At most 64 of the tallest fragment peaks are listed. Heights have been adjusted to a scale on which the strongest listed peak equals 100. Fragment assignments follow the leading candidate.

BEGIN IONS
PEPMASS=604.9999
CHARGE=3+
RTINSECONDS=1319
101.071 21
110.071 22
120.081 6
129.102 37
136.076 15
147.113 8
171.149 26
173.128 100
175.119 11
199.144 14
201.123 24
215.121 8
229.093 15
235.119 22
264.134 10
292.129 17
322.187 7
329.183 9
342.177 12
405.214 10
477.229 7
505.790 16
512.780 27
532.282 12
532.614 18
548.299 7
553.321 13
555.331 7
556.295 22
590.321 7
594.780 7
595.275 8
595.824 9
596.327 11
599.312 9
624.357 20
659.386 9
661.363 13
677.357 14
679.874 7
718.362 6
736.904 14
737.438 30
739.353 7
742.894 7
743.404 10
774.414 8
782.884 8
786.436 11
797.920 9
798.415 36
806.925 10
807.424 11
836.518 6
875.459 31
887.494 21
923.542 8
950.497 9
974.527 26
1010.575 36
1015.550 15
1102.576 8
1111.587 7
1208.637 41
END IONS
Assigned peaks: 175.119: y1 +R; 590.321: y5; 677.357: y6 +S; 1015.550: y10; 1102.576: y11 +S; 679.874: y14²⁺ +AGK; 229.093: b2 +NN; 342.177: b3 +L; 101.071: imm Q
Proposed peptides:
1) NNLLAGKSPAGLSSVQTR (0.90)
Modified residues: none; Elemental formula: C76H133N25O26; Matched intensity: 11%; Cleavages seen: 8 of 17; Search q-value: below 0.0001; Taxon: Akkermansia muciniphila; Neutral mass: 1811.978 Da
Likely interfering peptide: TVQYIPHVTDEIKNR, 3+, precursor 604.99. Ions: 201.123: b2; 329.183: b3; 659.386: y5; 774.414: y6; 875.459: y7; 974.527: y8; 1111.587: y9; 1208.637: y10

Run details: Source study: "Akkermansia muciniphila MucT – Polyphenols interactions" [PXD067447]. Sample origin: Akkermansia muciniphila ATCC BAA-835. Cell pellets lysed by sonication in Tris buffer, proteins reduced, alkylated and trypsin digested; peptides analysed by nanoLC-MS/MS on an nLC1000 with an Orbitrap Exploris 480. The sample: strain: MucT (ATCC BAA-835); material: cells; medium: basal medium; treatment: vehicle control; time: 21 h. Digestion enzyme: trypsin. Acquired on Orbitrap Exploris 480 with HCD.